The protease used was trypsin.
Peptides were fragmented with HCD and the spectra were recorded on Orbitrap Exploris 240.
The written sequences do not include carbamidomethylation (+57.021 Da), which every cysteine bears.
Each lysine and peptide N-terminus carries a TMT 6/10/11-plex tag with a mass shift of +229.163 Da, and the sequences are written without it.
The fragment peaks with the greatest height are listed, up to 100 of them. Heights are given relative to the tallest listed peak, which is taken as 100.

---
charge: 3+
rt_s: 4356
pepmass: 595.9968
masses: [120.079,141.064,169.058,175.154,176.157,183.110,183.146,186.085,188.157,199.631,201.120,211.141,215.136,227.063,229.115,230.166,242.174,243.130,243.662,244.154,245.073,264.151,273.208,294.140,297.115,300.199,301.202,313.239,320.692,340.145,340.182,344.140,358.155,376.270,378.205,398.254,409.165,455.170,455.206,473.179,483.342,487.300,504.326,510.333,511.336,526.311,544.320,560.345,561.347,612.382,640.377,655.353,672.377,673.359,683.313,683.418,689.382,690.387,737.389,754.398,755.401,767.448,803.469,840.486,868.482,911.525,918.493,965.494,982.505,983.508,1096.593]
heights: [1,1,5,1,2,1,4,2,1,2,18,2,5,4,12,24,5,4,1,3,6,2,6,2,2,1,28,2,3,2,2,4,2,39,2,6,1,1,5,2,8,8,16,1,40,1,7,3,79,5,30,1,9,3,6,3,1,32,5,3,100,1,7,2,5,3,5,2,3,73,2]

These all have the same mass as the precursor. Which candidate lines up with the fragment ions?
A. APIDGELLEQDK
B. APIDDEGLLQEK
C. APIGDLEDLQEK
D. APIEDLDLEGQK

APIEDLDLEGQK, listed as D. b and y ion matches: 4 for A, 4 for B, 4 for C and 14 for D.

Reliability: 0.99
Labelled peaks: b5 at 755.40 | y3 at 561.35 | b7 at 983.51 | b3 at 511.34 | y1 at 376.27 | y4 at 690.39 | b4 at 640.38 | b1 at 301.20 | whole tag at 230.17 | DL-CO internal at 201.12 | y2 at 504.33 | DL internal at 229.12 | y4-H2O at 672.38 | a3 at 483.34 | y2-NH3 at 487.30 | y5 at 803.47 | y3-NH3 at 544.32 | a1 at 273.21 | ED internal at 245.07 | PIEDLD internal at 683.31 | b2 at 398.25 | y6 at 918.49 | PIED internal at 455.21 | b6 at 868.48 | a4 at 612.38 | IE-CO internal at 215.14 | b5-H2O at 737.39 | PI-CO internal at 183.15 | DLD internal at 344.14 | ED-H2O internal at 227.06 | IE internal at 243.13 | y4-NH3 at 673.36 | y2-NH3++ at 244.15 | GQ internal at 186.09 | b7-H2O at 965.49 | b8 at 1096.59 | IED-H2O internal at 340.15 | PI internal at 211.14 | IED internal at 358.16 | PIE internal at 340.18 | EDLD internal at 473.18 | a6 at 840.49